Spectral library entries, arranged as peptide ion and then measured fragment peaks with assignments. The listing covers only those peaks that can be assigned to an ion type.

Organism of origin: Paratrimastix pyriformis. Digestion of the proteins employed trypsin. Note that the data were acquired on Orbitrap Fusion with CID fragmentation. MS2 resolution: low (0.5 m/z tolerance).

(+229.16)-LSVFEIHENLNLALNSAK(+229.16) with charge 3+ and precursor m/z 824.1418
343.3,2 = b1
376.3,15 = y1
377.3,2 = y1 M+1
447.3,16 = y2
448.3,3 = y2 M+1
528.5,12 = b7++
534.3,19 = y3
535.3,5 = y3 M+1
593.1,24 = b8++
631.4,8 = y4-NH3
648.4,43 = y4
650.0,55 = b9++
676.3,3 = b4
706.9,27 = b10++
744.5,7 = y5-NH3
745.4,2 = y5-NH3 M+1
761.5,36 = y5
762.4,14 = y5 M+1
763.7,100 = b11++
777.3,9 = y12++
805.5,27 = b5
814.5,3 = y6-H2O
832.6,31 = y6
855.8,100 = b13++
912.4,58 = b14++
918.5,15 = b6
945.7,12 = y7
946.7,8 = y7 M+1
1048.5,9 = b17++
1059.8,19 = y8
1060.7,11 = y8 M+1
1415.9,5 = y11
1416.9,3 = y11 M+1
Probability correct: 99%